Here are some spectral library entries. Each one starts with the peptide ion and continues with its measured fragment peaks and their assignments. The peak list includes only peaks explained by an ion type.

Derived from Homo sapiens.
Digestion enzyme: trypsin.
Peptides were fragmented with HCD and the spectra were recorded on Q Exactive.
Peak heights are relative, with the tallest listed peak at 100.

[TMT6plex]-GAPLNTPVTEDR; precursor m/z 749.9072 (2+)
158.093[10.0] "y1-17"
175.119[89.5] "y1"
230.171[100.0] "cleaved tag"
259.197[18.8] "a1"
273.120[14.4] "y2-17"
287.192[72.0] "b1"
290.146[42.5] "y2"
298.177[10.3] "internal-TPV"
325.187[12.3] "internal-PLN"
330.234[72.8] "a2"
358.229[79.1] "b2"
426.236[12.3] "internal-PLNT"
520.236[9.9] "y4"
540.372[9.9] "a4"
568.367[28.3] "b4"
682.410[46.0] "b5"
699.333[11.1] "y6-17"
716.359[27.3] "y6"
755.463[18.2] "a6"
765.446[10.6] "b6-18"
783.458[38.0] "b6"
817.407[10.0] "y7"
931.450[14.6] "y8"
1141.586[59.1] "y10"
1324.691[9.7] "b11"
Confidence: 0.99

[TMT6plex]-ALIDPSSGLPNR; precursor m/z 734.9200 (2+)
158.092[2.0] "y1-17"
175.119[9.9] "y1"
185.092[1.2] "internal-PS"
212.103[4.4] "internal-PN"
230.170[21.0] "cleaved tag"
272.136[4.7] "y2-17"
273.213[9.0] "a1"
301.208[19.8] "b1"
329.146[1.8] "internal-PSSG"
369.188[19.4] "y3-17"
386.215[6.0] "y3"
386.297[5.6] "a2"
414.292[20.0] "b2"
442.230[2.4] "internal-PSSGL"
499.299[1.2] "y4"
499.381[2.7] "a3"
527.376[9.2] "b3"
556.320[2.5] "y5"
642.404[51.5] "b4"
643.354[1.7] "y6"
725.915[1.4] "p-18(2+)"
730.386[1.1] "y7"
809.427[5.6] "y8-18"
810.411[5.6] "y8-17"
827.438[100.0] "y8"
913.521[1.1] "b7"
942.464[3.4] "y9"
952.530[1.9] "b8-18"
970.541[6.0] "b8"
1055.547[3.7] "y10"
1055.632[2.7] "a9"
1083.626[3.7] "b9"
1168.631[3.1] "y11"
Confidence: 0.99

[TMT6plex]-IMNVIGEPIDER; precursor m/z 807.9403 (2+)
112.087[2.2] "immonium R-17"
158.092[4.1] "y1-17"
175.119[28.0] "y1"
183.149[5.7] "internal-PI-28"
211.144[2.3] "internal-PI"
214.119[1.3] "internal-NV"
217.082[1.3] "internal-DE-28"
227.103[1.6] "internal-EP"
230.170[46.3] "cleaved tag"
245.077[2.5] "internal-DE"
246.091[3.8] "internal-MN"
284.124[1.8] "internal-GEP"
286.151[5.0] "y2-18"
287.135[5.9] "y2-17"
304.162[100.0] "y2"
315.260[20.5] "a1"
326.171[8.7] "internal-PID"
343.255[23.5] "b1"
345.159[4.3] "internal-MNV"
402.162[4.3] "y3-17"
419.189[3.0] "y3"
446.301[2.3] "a2"
455.214[3.6] "internal-EPID"
474.295[13.0] "b2"
560.344[4.7] "a3"
588.339[34.1] "b3"
612.300[7.3] "y5-17"
629.326[24.8] "y5"
659.413[13.0] "a4"
687.408[29.6] "b4"
758.369[1.4] "y6"
772.498[1.7] "a5"
799.430[2.7] "p-17(2+)"
800.492[12.7] "b5"
815.390[8.0] "y7"
857.513[10.5] "b6"
928.475[7.6] "y8"
958.561[5.7] "a7"
986.556[17.5] "b7"
1027.543[3.3] "y9"
1124.558[1.4] "y10-17"
1141.585[6.7] "y10"
1272.626[13.6] "y11"
1311.719[4.4] "b10"
Confidence: 0.99